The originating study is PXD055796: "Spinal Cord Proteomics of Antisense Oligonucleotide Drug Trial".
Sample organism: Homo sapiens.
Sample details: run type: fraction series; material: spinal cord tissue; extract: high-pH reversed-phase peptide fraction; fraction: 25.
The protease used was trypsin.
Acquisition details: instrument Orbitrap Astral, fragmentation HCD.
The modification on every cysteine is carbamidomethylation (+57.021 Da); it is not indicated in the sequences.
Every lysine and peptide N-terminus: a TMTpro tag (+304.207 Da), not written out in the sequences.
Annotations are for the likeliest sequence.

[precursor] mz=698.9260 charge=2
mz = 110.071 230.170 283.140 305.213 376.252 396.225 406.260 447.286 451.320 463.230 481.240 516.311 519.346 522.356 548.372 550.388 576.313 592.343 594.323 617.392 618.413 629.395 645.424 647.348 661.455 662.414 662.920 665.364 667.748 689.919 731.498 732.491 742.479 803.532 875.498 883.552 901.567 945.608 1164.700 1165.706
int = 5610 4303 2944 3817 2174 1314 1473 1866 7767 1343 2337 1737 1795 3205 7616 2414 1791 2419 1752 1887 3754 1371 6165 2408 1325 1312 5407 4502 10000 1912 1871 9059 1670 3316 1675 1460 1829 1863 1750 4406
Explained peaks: 451.320 y1, 732.491 y4, 803.532 y5, 945.608 y7, 594.323 b3, 665.364 b4, 618.413 y3-NH3, 576.313 b3-H2O, 647.348 b4-H2O, 689.919 precursor-H2O²⁺, 305.213 cleaved tag
Putative IDs:
  M[+15.9949]AAAPALK - 85%
  M[+15.9949]AAAPLAK - 5%
The peaks leave doubt about the order of one residue pair.
PTMs: oxidation on M1
Elemental formula: C50[13C]14H111N11[15N]4O16S
Theoretical neutral mass: 1395.8405 Da
Mass error: -2.2 ppm
Bond coverage: 4 of 7
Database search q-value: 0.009
Protein: Alpha-mannosidase 2C1 (MAN2C1, Q9NTJ4)
Taxon: Homo sapiens
Neutral mass: 1395.837 Da
Stretches of unproven order: P5-L7